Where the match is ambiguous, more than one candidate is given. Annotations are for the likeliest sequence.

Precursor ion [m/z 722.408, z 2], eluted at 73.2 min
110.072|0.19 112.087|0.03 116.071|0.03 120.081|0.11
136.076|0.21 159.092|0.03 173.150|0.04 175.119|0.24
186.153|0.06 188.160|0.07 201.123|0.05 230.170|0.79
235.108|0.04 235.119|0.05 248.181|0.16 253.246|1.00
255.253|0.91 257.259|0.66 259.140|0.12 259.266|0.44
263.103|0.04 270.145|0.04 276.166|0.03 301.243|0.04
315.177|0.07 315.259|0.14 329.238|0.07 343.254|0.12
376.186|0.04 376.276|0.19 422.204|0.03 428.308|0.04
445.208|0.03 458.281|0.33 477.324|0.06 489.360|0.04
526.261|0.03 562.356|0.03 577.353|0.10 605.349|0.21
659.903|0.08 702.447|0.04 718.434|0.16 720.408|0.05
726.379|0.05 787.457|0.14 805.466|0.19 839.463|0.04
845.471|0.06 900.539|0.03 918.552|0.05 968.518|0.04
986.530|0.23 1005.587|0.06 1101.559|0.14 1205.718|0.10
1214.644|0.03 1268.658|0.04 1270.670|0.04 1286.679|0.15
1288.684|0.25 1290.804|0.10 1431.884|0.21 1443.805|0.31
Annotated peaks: 230.17 -> tag ion; 458.28 -> b(2); 1443.81 -> precursor; 175.12 -> y(1); 986.53 -> y(8); 136.08 -> immonium Y; 605.35 -> b(3); 805.47 -> b(5); 718.43 -> b(4); 315.26 -> a(1); 787.46 -> b(5)-H2O; 1101.56 -> y(9); 259.14 -> y(2)-NH3; 343.25 -> b(1); 120.08 -> immonium F; 577.35 -> a(3); 1005.59 -> b(7); 726.38 -> y(6); 918.55 -> b(6); 839.46 -> y(7); 968.52 -> y(8)-H2O; 376.19 -> int(DFL); 112.09 -> immonium R-NH3; 900.54 -> b(6)-H2O; 276.17 -> y(2); 526.26 -> y(4); 422.20 -> y(3)-NH3
Rank 1: [TMT6plex]-IDFLSLSYTR, 0.99
PTMs: a TMT 6/10/11-plex tag on the N-terminus
Calculated mass: 1442.7972 Da
Cleavages seen: 9 of 9
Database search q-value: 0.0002
Order not fixed by the main ion series: none

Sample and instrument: Organism: Lathyrus oleraceus subsp. oleraceus. Sample details: material: seed protein isolate. Proteolysis: trypsin. The mass spectrometer used for acquisition was Q Exactive.